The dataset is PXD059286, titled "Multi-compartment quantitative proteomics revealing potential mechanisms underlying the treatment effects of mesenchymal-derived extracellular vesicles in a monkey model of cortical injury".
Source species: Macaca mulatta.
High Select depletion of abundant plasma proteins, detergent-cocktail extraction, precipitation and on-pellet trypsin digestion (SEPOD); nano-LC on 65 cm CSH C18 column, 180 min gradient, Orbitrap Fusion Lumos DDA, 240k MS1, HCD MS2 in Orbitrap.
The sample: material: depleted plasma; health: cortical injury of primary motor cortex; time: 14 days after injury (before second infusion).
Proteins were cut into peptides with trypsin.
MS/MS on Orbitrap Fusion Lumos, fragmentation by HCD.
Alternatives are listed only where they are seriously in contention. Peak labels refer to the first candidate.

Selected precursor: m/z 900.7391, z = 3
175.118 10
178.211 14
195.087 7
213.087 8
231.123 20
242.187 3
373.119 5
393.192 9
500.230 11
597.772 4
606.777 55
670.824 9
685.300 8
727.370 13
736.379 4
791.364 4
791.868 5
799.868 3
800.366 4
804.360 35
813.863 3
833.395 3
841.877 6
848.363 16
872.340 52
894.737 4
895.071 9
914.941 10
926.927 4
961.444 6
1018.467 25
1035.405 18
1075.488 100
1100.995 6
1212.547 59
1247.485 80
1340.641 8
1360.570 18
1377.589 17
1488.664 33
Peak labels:
175.118 → y1+
393.192 → y3+
685.300 → y5+
848.363 → y6+
961.444 → y7+
1018.467 → y8+
1075.488 → y9+
1212.547 → y10+
606.777 → y10++
1340.641 → y11+
670.824 → y11++
727.370 → y12++
914.941 → y15++
1100.995 → y18++
500.230 → b4+
872.340 → b7+
1035.405 → b8+
1247.485 → b10+
1360.570 → b11+
1488.664 → b12+
841.877 → b14++
926.927 → b16++
597.772 → y10-H2O++
804.360 → b13-H2O++
894.737 → precursor-H2O+++
895.071 → precursor-NH3+++
195.087 → int(HG)
213.087 → int(PD)
242.187 → int(IK)
373.119 → int(PC[+57.0215]D)
Proposed sequence: C[+39.9949]SLRPC[+57.0215]DYPDIKHGGLYYESMR
Probability correct: 70%
Could also be: other, 30%